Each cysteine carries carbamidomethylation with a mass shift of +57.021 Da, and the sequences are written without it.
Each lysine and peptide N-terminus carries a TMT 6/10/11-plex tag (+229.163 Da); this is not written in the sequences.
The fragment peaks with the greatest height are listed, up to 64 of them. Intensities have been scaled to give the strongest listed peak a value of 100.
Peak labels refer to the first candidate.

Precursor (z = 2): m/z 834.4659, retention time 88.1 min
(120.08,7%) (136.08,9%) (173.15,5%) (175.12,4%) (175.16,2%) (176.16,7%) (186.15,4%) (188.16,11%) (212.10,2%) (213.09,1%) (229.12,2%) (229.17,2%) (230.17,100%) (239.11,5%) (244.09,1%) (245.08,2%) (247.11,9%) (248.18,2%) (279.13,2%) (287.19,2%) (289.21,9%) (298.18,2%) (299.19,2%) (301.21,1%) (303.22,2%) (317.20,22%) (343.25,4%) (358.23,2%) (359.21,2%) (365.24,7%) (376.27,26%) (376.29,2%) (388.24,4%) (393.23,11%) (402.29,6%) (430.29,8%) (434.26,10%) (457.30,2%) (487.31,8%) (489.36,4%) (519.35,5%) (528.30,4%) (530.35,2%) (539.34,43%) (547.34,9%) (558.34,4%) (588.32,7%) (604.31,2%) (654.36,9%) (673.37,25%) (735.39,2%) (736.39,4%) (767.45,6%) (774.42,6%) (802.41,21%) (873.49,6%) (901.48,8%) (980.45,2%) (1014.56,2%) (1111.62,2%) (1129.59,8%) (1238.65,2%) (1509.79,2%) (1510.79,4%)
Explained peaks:
230.17,tag ion
539.34,y2
376.27,y1
673.37,b5
317.20,b1
802.41,b6
136.08,imm. Y
654.36,y3
289.21,a1
487.31,b3
1129.59,b9
901.48,b7
430.29,b2
402.29,a2
767.45,y4
873.49,a7
774.42,a6
558.34,b4
530.35,a4
245.08,int(DE)
229.12,int(EV)
1238.65,y9
1014.56,b8
244.09,int(GAD)
Sequences that fit:
1. SLGADEVLDYK [99%]
PTMs: only the fixed ones | Theoretical neutral mass: 1666.9183 Da | Precursor error: -0.7 ppm | Share of listed intensity explained: 67% | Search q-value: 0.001 | Neutral mass: 1666.917 Da | Stretches of unproven order: none

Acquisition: Proteolysis: trypsin. For these measurements the instrument was Q Exactive and fragmentation was done by HCD.